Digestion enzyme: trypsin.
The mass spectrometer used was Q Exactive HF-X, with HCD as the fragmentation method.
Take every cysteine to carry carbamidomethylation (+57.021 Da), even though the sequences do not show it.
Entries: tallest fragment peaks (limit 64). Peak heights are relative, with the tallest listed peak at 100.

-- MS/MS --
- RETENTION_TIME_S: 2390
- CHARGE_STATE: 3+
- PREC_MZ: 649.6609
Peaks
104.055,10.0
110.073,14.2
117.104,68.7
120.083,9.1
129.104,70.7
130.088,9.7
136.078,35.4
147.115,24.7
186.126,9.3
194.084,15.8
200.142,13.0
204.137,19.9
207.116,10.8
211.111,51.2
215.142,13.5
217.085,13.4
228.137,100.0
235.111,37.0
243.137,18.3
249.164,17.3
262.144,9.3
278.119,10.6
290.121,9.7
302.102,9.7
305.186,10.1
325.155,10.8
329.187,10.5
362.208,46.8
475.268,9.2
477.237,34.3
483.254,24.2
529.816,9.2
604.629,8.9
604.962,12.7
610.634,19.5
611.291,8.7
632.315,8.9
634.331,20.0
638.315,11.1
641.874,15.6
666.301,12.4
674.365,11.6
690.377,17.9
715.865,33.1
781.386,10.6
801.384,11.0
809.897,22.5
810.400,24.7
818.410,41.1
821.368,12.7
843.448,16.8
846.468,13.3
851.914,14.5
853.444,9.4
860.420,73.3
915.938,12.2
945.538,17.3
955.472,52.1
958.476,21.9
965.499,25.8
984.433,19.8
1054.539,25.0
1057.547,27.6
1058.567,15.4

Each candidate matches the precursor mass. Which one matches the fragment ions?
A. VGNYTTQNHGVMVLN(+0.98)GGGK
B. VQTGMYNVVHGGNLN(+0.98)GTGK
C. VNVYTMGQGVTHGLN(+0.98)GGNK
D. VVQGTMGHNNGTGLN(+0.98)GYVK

B, VQTGMYNVVHGGNLN(+0.98)GTGK. Matched b and y ions by option: 2 for A, 15 for B, 2 for C and 2 for D.

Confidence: very high, 99%
Fragment annotation: y(1) at 147.115, y(2) at 204.137, y(3) at 305.186, y(4) at 362.208, y(5) at 477.237, y(9) at 818.410, y(10) at 955.472, y(11) at 1054.539, y(13) 2+ at 634.331, y(14) 2+ at 715.865, y(15) 2+ at 781.386, y(16) 2+ at 809.897, y(17) 2+ at 860.420, b(2) at 228.137, b(3) at 329.187, y(1)-H2O at 129.104, y(1)-NH3 at 130.088, y(2)-H2O at 186.126, y(9)-NH3 at 801.384, y(17)-NH3 2+ at 851.914, y(18)-NH3 2+ at 915.938, b(2)-NH3 at 211.111, a(2) at 200.142, YN internal at 278.119, TGM internal at 290.121, immonium M at 104.055, immonium H at 110.073, immonium Y at 136.078, y(16) 2+ 13C at 810.400